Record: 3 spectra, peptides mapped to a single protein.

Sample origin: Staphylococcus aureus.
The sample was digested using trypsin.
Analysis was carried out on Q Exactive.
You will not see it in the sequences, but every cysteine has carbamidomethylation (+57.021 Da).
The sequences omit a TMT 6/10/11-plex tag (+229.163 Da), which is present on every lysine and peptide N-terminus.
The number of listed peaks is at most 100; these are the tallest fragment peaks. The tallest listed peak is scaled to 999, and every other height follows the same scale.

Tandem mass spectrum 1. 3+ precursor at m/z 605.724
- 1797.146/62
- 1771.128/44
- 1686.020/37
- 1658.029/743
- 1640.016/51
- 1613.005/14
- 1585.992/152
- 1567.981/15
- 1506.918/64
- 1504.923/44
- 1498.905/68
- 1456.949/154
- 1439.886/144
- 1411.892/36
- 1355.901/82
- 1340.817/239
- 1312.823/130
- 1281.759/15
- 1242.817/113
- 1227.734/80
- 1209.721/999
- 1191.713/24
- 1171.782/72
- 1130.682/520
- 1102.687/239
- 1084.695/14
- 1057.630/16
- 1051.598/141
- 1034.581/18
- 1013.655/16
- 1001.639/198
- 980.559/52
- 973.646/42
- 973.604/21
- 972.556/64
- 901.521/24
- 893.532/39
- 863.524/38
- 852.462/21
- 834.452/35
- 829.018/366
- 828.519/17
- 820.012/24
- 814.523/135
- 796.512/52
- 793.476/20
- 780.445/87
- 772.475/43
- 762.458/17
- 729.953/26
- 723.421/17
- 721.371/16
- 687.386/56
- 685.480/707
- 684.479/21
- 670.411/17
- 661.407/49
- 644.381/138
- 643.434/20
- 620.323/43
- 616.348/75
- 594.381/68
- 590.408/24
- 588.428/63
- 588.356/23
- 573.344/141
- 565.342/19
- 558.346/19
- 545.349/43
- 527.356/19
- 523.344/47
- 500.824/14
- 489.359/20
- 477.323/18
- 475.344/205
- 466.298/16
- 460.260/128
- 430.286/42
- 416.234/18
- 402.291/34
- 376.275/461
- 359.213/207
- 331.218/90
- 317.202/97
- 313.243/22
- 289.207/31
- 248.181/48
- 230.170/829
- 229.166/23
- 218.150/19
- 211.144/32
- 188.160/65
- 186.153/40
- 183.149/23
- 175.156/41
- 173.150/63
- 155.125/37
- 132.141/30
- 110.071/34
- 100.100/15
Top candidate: ETLAKEPLVK
Confidence: firm, 99%
Alternative assignments: -
Peak annotations:
internal PL-CO: 183.149
internal PL: 211.144
tag ion: 230.170
a1: 331.218
b1: 359.213
y1: 376.275
b2: 460.260
y2: 475.344
a3: 545.349
internal AKE: 558.346
b3: 573.344
y3: 588.428
internal TLAK: 643.434
b4: 644.381
y4: 685.480
y5-H2O: 796.512
y5: 814.523
a5: 973.646
b5: 1001.639
a6: 1102.687
b6: 1130.682
y6: 1171.782
b7-H2O: 1209.721
b7: 1227.734
y7: 1242.817
a8: 1312.823
b8: 1340.817
y8: 1355.901
a9: 1411.892
b9: 1439.886
y9: 1456.949

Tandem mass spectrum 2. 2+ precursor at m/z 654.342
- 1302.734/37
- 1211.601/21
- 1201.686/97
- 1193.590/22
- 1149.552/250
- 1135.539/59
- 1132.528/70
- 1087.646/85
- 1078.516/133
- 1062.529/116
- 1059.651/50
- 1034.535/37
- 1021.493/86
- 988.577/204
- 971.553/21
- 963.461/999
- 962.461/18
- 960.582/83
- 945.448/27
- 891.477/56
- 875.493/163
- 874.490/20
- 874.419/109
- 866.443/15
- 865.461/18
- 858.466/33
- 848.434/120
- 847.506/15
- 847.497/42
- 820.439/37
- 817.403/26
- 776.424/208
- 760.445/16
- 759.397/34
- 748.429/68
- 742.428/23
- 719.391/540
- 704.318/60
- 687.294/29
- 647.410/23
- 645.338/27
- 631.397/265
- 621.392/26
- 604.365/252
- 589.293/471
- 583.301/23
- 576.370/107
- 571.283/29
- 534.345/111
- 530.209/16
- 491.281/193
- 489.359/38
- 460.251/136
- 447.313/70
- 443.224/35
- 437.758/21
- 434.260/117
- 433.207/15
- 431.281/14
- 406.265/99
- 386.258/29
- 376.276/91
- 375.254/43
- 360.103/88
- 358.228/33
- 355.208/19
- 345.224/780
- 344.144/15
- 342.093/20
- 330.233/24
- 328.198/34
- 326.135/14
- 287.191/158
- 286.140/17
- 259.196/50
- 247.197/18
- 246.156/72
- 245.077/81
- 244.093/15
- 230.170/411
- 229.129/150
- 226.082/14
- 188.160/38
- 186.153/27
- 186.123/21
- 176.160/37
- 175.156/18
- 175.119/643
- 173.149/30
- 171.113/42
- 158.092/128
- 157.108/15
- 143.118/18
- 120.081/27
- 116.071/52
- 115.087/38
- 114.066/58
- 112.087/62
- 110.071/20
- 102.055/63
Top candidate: GFGIDEDVAR
Confidence: firm, 99%
Alternative assignments: -
Peak annotations:
immonium E: 102.055
immonium R-NH3: 112.087
immonium F: 120.081
internal GI-CO: 143.118
y1-H2O: 157.108
y1-NH3: 158.092
internal GI: 171.113
y1: 175.119
y2-NH3: 229.129
tag ion: 230.170
internal DE: 245.077
y2: 246.156
a1: 259.196
internal GID: 286.140
b1: 287.191
internal EDV-H2O: 326.135
y3-NH3: 328.198
internal DED-H2O: 342.093
internal EDV: 344.144
y3: 345.224
internal DED: 360.103
a2: 406.265
internal FGID: 433.207
b2: 434.260
y4-NH3: 443.224
y4: 460.251
b3: 491.281
y5-H2O: 571.283
a4: 576.370
y5: 589.293
b4: 604.365
precursor-H2O++: 645.338
y6-NH3: 687.294
y6: 704.318
b5: 719.391
y7: 817.403
a6: 820.439
b6: 848.434
y8: 874.419
b7-H2O: 945.448
b7: 963.461
y9: 1021.493
a8: 1034.535
b8: 1062.529

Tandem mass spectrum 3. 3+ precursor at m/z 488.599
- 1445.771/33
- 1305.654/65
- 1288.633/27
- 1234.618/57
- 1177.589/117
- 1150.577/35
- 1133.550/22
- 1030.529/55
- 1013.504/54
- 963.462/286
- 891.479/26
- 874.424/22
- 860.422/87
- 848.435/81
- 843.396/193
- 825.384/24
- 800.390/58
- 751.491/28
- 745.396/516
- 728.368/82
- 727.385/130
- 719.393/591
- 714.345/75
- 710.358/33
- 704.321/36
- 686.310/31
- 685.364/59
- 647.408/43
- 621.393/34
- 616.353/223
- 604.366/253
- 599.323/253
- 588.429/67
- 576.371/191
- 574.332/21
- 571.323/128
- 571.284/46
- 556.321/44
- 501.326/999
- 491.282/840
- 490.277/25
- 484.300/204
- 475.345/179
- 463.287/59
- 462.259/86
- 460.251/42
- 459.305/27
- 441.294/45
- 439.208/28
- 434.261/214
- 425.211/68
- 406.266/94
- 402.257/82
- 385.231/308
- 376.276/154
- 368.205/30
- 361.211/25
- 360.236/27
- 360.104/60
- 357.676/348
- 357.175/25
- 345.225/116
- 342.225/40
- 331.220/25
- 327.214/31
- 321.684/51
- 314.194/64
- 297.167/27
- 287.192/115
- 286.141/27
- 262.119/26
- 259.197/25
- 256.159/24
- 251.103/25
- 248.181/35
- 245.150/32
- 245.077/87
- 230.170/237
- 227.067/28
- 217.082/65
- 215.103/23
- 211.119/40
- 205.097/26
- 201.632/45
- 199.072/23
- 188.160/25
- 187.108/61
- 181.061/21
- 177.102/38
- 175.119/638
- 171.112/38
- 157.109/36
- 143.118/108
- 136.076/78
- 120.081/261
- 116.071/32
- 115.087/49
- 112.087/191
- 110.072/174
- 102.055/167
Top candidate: GFGIDEDVARR
Confidence: firm, 99%
Alternative assignments: -
Peak annotations:
immonium E: 102.055
immonium R-NH3: 112.087
immonium F: 120.081
internal GI-CO: 143.118
y1-H2O: 157.109
internal GI: 171.112
y1: 175.119
internal FG-CO: 177.102
internal DV-CO: 187.108
y3++: 201.632
internal FG: 205.097
internal DV: 215.103
internal DE-CO: 217.082
internal DE-H2O: 227.067
tag ion: 230.170
internal DE: 245.077
a1: 259.197
internal GID: 286.141
b1: 287.192
y2-NH3: 314.194
internal VAR: 327.214
y2: 331.220
internal DED: 360.104
y3-NH3: 385.231
y3: 402.257
a2: 406.266
b2: 434.261
a3: 463.287
y4-NH3: 484.300
b3: 491.282
y4: 501.326
a4: 576.371
y5-NH3: 599.323
b4: 604.366
y5: 616.353
b5: 719.393
y6-H2O: 727.385
y6-NH3: 728.368
y6: 745.396
y7-NH3: 843.396
b6: 848.435
y7: 860.422
b7: 963.462
y9-NH3: 1013.504
y9: 1030.529
y10: 1177.589

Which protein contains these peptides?
Aerobic glycerol-3-phosphate dehydrogenase (glpD, Q99UH2).

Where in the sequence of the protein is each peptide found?
ETLAKEPLVK (144-153), GFGIDEDVAR (436-445), GFGIDEDVARR (436-446).

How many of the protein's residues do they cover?
21 of 557 residues (4%).